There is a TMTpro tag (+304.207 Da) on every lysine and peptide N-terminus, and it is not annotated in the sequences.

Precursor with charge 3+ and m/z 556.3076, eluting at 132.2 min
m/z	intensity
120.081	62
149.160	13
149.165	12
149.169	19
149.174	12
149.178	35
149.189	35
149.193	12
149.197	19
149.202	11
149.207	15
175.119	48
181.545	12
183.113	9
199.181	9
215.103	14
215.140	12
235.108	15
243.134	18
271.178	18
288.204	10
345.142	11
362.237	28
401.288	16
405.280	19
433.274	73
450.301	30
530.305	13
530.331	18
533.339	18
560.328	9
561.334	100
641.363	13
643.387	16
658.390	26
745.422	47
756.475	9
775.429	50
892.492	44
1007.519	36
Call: GAQVDFSQELIR
Confidence: 0.99
Other contenders: nothing close
Mods: only the fixed ones
Elemental formula: C67[13C]7H120N18[15N]2O23
Theoretical neutral mass: 1665.9011 Da
Mass error: -0.1 ppm
Matched intensity: 71%
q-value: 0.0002
From protein: Iron-sulfur cluster assembly 2 homolog, mitochondrial (Isca2, Q9DCB8)
Residues: 118-129
Measured neutral mass: 1665.901 Da
Residues whose order the peaks leave open: none
Ion assignments: F immonium 120.081, y1 175.119, int(VD) 215.103, int(EL-CO) 215.140, int(FS) 235.108, int(EL) 243.134, y2-NH3 271.178, y2 288.204, int(SQE) 345.142, b1 362.237, y3 401.288, a2 405.280, b2 433.274, y4 530.331, a3 533.339, b3 561.334, y5-NH3 641.363, y5 658.390, y6 745.422, b5 775.429, y7 892.492, y8 1007.519

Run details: Organism(s): Mus musculus. The study asks whether chronic fluoxetine treatment in young adulthood changes the synaptic proteome of the cerebral cortex in the Ts65Dn Down syndrome mouse model compared with euploid littermates. Male trisomic and euploid mice received fluoxetine or water from 28 to 88 days of age (4 per group), and synaptic fractions were compared by multiplexed quantitative proteomics. Sample conditions: strain: Ts65Dn x B6C3F1 offspring; material: cerebral cortex synaptic fraction; extract: Triton-insoluble synaptic fraction. The protease used was trypsin. Note that the instrument was Orbitrap Fusion.